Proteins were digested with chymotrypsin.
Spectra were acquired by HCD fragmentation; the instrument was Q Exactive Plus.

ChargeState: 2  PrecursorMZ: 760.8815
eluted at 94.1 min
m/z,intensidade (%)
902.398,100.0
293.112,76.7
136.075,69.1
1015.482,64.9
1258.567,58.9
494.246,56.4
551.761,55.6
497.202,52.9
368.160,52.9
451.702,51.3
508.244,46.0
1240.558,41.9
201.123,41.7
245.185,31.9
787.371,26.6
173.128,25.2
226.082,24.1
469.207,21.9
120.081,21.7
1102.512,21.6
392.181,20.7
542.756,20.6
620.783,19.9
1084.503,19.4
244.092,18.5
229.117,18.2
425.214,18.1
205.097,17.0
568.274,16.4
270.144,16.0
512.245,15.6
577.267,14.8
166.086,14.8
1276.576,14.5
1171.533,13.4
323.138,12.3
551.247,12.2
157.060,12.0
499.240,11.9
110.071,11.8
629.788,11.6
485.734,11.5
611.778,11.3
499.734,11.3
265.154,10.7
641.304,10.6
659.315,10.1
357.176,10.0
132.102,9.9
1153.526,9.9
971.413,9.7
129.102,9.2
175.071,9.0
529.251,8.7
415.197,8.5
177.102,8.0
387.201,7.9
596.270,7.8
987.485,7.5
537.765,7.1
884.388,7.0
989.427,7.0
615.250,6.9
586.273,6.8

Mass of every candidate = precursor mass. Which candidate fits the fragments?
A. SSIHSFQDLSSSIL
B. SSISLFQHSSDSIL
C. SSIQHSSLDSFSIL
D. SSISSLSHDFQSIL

A = SSIHSFQDLSSSIL. Count of matched b and y ions: 14 for A, 7 for B, 4 for C and 4 for D.

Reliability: confident, 99%
Fragment annotation:
132.102  y1
245.185  y2
175.071  b2
425.214  b4
512.245  b5
659.315  b6
787.371  b7
902.398  b8
451.702  b8++
1015.482  b9
508.244  b9++
1102.512  b10
551.761  b10++
1276.576  b12
157.060  b2-H2O
270.144  b3-H2O
641.304  b6-H2O
884.388  b8-H2O
499.240  b9-H2O++
499.734  b9-NH3++
1084.503  b10-H2O
542.756  b10-H2O++
1171.533  b11-H2O
586.273  b11-H2O++
1258.567  b12-H2O
629.788  b12-H2O++
987.485  a9
173.128  internal SI-CO
201.123  internal SI
229.117  internal DL
244.092  internal QD
357.176  internal QDL
110.071  immonium H
120.081  immonium F